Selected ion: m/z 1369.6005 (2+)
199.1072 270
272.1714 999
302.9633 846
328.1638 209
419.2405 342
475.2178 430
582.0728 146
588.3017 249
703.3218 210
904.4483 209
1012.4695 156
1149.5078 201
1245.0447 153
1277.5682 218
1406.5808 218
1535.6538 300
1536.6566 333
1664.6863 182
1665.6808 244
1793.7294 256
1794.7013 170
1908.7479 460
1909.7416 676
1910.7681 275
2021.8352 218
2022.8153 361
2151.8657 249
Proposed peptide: LEPTFEIDEEEEEEDENELFPR
Reliability: confident, 99%
PTMs: none | Chemical formula: C118H172N26O49 | Bond coverage: 10 of 21 | Source protein: Histone acetyltransferase KAT6A (KAT6A, Q92794) | Position in protein: 1061-1082 | Residues the ladder does not order: L1-F5, E13-D15, E16-L19, P21-R22
Peaks accounted for:
| m/z | ion |
|---|---|
| 199.1072 | internal PT |
| 272.1714 | y2+ |
| 419.2405 | y3+ |
| 475.2178 | internal EPTF |
| 588.3017 | b5+ |
| 904.4483 | y7+ |
| 1277.5682 | y10+ |
| 1535.6538 | y12+ |
| 1536.6566 | y12+ iso1 |
| 1664.6863 | y13+ |
| 1665.6808 | y13+ iso1 |
| 1793.7294 | y14+ |
| 1908.7479 | y15+ |
| 1909.7416 | y15+ iso1 |
| 2021.8352 | y16+ |

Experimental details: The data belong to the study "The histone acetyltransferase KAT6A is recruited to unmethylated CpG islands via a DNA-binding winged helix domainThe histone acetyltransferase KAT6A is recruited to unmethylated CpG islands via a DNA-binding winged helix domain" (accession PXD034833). Derived from Homo sapiens. Affinity purification–mass spectrometry to identify interaction partners of the histone acetyltransferase KAT6A. FLAG-HA-tagged wild-type KAT6A, a winged helix WH1 KQ-AA DNA-binding mutant and a FLAG-HA-GFP control were stably expressed in HEK293 cells and immunoprecipitated, in biological triplicates. The sample: strain: HEK293; material: cells; extract: FLAG immunoprecipitation. enzyme=trypsin. MS instrument: Q Exactive HF | fragmentation: HCD.